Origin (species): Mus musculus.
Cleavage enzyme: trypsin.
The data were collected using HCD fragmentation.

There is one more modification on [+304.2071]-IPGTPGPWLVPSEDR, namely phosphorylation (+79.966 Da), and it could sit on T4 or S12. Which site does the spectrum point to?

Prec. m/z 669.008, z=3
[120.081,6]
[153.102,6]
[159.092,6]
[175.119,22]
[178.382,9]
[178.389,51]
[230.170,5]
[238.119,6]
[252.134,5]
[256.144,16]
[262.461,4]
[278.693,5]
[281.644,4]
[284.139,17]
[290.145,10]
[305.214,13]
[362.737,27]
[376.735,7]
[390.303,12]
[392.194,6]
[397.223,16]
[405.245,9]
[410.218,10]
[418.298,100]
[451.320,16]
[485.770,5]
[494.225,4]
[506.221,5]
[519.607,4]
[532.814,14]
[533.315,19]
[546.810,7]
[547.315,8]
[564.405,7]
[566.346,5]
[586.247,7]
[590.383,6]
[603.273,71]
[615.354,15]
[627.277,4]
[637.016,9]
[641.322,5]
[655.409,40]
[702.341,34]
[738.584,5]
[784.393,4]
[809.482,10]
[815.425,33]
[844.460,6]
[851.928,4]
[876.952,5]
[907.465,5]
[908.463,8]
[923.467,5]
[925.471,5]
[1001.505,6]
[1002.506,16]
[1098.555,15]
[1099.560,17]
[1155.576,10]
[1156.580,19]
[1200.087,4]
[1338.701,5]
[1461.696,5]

For y5 at 603.273, y6 at 702.341 and y7 at 815.425, T4 gives a match and placement on S12 gives none. So it is T4: [+304.2071]-IPGT[+79.9663]PGPWLVPSEDR.

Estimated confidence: confident, 99%
Explained peaks:
  159.09 imm W
  175.12 y1
  252.13 PGP internal
  256.14 PW-CO internal
  284.14 PW internal
  290.15 y2
  305.21 intact tag
  390.30 a1
  397.22 PWL internal
  418.30 b1
  506.22 y4
  586.25 y5-NH3
  603.27 y5
  655.41 b4-H3PO4
  702.34 y6
  809.48 b6-H3PO4
  815.43 y7
  907.47 b6
  1001.51 y8
  1098.56 y9
  1099.56 y9 isotope
  1155.58 y10